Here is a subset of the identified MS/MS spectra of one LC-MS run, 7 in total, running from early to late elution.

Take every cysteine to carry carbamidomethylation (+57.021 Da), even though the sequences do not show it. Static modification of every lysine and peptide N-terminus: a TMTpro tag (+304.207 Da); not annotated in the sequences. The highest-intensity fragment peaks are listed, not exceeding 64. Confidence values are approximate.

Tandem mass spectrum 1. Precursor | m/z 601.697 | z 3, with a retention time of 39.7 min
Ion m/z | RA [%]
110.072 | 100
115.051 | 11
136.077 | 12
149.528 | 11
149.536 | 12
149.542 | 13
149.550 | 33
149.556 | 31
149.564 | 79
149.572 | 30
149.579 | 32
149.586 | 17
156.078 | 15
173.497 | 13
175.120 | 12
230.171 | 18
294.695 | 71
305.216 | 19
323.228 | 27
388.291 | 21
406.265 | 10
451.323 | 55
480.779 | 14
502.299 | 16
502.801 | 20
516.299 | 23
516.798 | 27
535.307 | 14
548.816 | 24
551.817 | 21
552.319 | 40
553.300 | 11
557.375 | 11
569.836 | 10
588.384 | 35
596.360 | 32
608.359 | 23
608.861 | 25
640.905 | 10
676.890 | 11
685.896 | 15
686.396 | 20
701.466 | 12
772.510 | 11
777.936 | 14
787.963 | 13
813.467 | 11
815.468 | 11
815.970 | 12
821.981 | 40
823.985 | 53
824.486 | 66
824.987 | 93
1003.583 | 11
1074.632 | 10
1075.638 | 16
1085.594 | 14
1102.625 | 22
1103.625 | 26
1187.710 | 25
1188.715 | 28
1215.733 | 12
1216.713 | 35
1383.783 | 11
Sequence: RLEEQAALHK
Match probability: 0.99
Modifications: only the fixed ones | Cleavages seen: 5 of 9 | Source protein: Plectin (Plec, Q9QXS1) | Position in protein: 2024-2033 | Neutral mass: 1802.069 Da
Peak annotations: 110.07 [imm. H], 294.70 [y2^2+], 305.22 [cleaved tag], 451.32 [y1], 480.78 [b5^2+], 516.30 [b6^2+], 516.80 [b6^2+ M+1], 551.82 [b7^2+], 557.38 [b2-NH3], 588.38 [y2], 608.36 [b8^2+], 608.86 [b8^2+ M+1], 676.89 [b9^2+], 701.47 [y3], 772.51 [y4], 815.47 [b4-NH3], 1074.63 [a7], 1085.59 [b7-NH3], 1102.63 [b7], 1103.63 [b7 M+1]

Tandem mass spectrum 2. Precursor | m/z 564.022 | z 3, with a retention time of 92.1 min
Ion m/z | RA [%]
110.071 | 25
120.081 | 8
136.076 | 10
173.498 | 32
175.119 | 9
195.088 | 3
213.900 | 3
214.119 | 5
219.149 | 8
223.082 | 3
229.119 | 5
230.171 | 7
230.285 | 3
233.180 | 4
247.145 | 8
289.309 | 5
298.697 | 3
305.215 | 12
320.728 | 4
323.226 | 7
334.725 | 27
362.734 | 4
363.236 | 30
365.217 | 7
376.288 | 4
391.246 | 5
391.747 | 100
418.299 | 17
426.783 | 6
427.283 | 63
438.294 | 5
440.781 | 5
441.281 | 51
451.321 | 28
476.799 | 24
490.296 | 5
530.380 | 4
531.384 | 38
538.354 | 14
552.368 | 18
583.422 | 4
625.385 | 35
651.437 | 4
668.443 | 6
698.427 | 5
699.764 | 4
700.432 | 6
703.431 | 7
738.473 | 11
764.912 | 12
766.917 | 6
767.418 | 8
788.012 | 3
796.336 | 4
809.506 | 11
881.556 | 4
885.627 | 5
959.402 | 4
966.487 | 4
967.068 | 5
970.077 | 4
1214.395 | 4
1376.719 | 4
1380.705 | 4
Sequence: LLHGGVAISSK
Match probability: 0.99
Modifications: only the fixed ones | Cleavages seen: 10 of 10 | Source protein: Phosphatidylinositol 4-kinase beta (Pi4kb, Q8BKC8) | Position in protein: 61-71 | Neutral mass: 1689.044 Da
Peak annotations: 110.07 [imm. H], 195.09 [HG internal], 214.12 [GGV internal], 305.22 [cleaved tag], 334.73 [b3^2+], 363.24 [b4^2+], 391.75 [b5^2+], 418.30 [b1], 441.28 [b6^2+], 451.32 [y1], 476.80 [b7^2+], 531.38 [b2], 538.35 [y2], 625.39 [y3], 668.44 [b3], 738.47 [y4], 809.51 [y5], 881.56 [b6]

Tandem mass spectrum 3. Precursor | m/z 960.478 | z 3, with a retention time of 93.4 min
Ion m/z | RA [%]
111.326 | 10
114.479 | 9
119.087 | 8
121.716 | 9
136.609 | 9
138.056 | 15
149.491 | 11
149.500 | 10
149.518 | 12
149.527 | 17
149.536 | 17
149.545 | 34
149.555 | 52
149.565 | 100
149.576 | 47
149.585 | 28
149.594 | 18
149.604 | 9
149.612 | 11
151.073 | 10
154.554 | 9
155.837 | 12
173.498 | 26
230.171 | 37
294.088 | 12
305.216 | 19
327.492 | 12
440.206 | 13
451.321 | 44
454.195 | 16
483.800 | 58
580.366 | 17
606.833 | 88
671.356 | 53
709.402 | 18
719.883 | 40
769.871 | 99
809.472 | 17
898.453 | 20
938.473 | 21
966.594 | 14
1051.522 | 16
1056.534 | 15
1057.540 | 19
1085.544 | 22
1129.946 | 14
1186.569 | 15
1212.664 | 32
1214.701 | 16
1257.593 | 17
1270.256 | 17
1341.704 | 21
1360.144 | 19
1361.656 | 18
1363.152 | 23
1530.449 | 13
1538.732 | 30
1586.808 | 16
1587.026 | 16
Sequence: KNDMDEPPSGDFGGDEEK
Match probability: 0.99
Modifications: only the fixed ones | Cleavages seen: 10 of 17 | Source protein: Chromodomain-helicase-DNA-binding protein 4 (Chd4, Q6PDQ2) | Position in protein: 570-587 | Neutral mass: 2878.412 Da
Peak annotations: 305.22 [cleaved tag], 451.32 [y1], 454.20 [PPSGD internal], 483.80 [b3^2+], 580.37 [y2], 606.83 [b5^2+], 671.36 [b6^2+], 709.40 [y3], 719.88 [b7^2+], 769.87 [y12^2+], 938.47 [y6], 966.59 [b3], 1085.54 [y7], 1212.66 [b5], 1257.59 [y9], 1341.70 [b6], 1538.73 [y12]

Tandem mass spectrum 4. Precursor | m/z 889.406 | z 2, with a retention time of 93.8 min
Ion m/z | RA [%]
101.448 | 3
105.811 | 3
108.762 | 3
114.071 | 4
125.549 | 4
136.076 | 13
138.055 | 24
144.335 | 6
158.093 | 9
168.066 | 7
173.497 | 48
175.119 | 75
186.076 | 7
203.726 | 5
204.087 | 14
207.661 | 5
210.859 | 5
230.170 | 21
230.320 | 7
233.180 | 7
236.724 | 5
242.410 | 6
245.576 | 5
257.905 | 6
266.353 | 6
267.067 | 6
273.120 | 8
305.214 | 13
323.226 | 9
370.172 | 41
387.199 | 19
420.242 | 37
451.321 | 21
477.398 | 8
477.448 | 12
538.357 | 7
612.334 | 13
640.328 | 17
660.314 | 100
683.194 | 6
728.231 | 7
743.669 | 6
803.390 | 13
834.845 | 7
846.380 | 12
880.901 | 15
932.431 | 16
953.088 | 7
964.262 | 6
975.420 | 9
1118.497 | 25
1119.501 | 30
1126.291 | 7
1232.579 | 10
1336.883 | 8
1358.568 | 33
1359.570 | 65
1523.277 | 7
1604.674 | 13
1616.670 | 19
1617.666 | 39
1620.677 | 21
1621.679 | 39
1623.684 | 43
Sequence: DGYYEADLCPDR
Match probability: 0.99
Modifications: only the fixed ones | Cleavages seen: 7 of 11 | Source protein: Transcription factor p65 (Rela, Q04207) | Position in protein: 97-108 | Neutral mass: 1776.797 Da
Peak annotations: 136.08 [imm. Y], 158.09 [y1-NH3], 175.12 [y1], 273.12 [y2-NH3], 305.21 [cleaved tag], 370.17 [y3-NH3], 387.20 [y3], 420.24 [b1], 612.33 [a3], 640.33 [b3], 660.31 [y5], 803.39 [b4], 846.38 [y7], 880.90 [precursor-NH3^2+], 932.43 [b5], 975.42 [y8], 1118.50 [b7], 1119.50 [b7 M+1], 1358.57 [y11]

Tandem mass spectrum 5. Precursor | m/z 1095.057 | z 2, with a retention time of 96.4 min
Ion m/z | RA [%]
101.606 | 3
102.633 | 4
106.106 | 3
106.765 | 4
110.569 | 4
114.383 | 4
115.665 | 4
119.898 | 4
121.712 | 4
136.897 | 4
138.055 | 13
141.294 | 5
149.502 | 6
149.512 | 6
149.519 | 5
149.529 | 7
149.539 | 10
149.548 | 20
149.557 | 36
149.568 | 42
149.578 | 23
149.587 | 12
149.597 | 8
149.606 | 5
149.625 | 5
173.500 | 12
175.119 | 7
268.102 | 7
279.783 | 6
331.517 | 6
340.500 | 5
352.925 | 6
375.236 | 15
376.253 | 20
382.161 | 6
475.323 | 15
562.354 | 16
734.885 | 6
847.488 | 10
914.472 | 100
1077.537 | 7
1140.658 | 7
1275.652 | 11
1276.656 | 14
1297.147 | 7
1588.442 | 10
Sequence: AVSVGEAGGAGDPGAAAGDSLR
Match probability: 0.90
Modifications: only the fixed ones | Cleavages seen: 7 of 21 | Source protein: Nonsense-mediated mRNA decay factor SMG8 (Smg8, Q8VE18) | Position in protein: 96-117 | Neutral mass: 2188.099 Da
Peak annotations: 175.12 [y1], 375.24 [y3], 376.25 [b1], 475.32 [b2], 562.35 [b3], 847.49 [b6], 914.47 [y10], 1275.65 [b12], 1276.66 [b12 M+1]

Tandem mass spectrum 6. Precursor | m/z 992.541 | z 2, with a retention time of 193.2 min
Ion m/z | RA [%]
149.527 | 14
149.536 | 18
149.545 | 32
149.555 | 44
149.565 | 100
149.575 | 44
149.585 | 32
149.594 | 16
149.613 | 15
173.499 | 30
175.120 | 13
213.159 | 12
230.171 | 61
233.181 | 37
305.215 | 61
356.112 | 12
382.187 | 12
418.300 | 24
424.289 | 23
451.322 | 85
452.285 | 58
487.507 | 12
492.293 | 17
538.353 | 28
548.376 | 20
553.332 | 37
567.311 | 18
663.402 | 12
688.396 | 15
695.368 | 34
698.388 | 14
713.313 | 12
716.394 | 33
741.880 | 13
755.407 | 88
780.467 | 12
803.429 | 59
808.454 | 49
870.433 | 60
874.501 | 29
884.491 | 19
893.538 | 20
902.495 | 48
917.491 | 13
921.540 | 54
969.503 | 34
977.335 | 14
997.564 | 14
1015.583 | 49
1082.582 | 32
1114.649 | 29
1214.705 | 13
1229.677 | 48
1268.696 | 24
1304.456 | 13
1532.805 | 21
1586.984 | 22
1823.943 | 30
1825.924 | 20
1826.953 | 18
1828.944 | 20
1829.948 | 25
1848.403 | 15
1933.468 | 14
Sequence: FTYSVLVDGCSK
Match probability: 0.99
Modifications: only the fixed ones | Cleavages seen: 11 of 11 | Source protein: Collagen alpha-2(I) chain (Col1a2, Q01149) | Position in protein: 1314-1325 | Neutral mass: 1983.067 Da
Peak annotations: 213.16 [VL internal], 305.22 [cleaved tag], 424.29 [a1], 451.32 [y1], 452.29 [b1], 538.35 [y2], 553.33 [b2], 688.40 [a3], 698.39 [y3], 716.39 [b3], 755.41 [y4], 803.43 [b4], 870.43 [y5], 874.50 [a5], 884.49 [b5-H2O], 902.50 [b5], 969.50 [y6], 997.56 [b6-H2O], 1015.58 [b6], 1082.58 [y7], 1114.65 [b7], 1229.68 [b8], 1268.70 [y9], 1532.81 [y11]

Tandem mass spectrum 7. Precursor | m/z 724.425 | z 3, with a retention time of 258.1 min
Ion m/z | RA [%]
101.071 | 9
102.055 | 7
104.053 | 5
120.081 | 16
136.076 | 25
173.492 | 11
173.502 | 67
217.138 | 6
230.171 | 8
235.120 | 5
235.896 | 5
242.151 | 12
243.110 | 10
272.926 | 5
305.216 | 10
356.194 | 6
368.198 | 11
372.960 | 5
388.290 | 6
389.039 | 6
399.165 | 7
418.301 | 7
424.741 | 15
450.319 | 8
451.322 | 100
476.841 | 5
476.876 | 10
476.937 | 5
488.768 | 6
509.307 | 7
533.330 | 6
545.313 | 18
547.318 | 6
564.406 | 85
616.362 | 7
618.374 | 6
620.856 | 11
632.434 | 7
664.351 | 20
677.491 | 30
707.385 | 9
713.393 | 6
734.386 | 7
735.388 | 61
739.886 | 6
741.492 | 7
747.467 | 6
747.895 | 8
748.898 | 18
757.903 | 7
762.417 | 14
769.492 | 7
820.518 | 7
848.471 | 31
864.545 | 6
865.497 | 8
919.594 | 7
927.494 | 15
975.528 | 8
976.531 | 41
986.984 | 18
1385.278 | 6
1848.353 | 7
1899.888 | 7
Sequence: TEEALQLYNQIIK
Match probability: 0.99
Modifications: only the fixed ones | Cleavages seen: 8 of 12 | Source protein: Signal recognition particle subunit SRP72 (Srp72, F8VQC1) | Position in protein: 242-254 | Neutral mass: 2170.253 Da
Peak annotations: 101.07 [imm. Q], 102.06 [imm. E], 136.08 [imm. Y], 242.15 [LQ internal], 243.11 [NQ internal], 305.22 [cleaved tag], 356.19 [NQI internal], 451.32 [y1], 564.41 [y2], 664.35 [b3], 677.49 [y3], 735.39 [b4], 848.47 [b5], 919.59 [y5], 976.53 [b6]

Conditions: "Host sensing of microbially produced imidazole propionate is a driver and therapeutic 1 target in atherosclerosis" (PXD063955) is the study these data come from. The sample originates from Mus musculus. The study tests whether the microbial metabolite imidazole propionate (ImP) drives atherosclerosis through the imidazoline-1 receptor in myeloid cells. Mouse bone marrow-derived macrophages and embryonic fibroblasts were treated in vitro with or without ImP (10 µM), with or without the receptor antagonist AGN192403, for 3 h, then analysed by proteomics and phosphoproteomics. Digestion enzyme: trypsin. MS instrument: Orbitrap Fusion | fragmentation: HCD.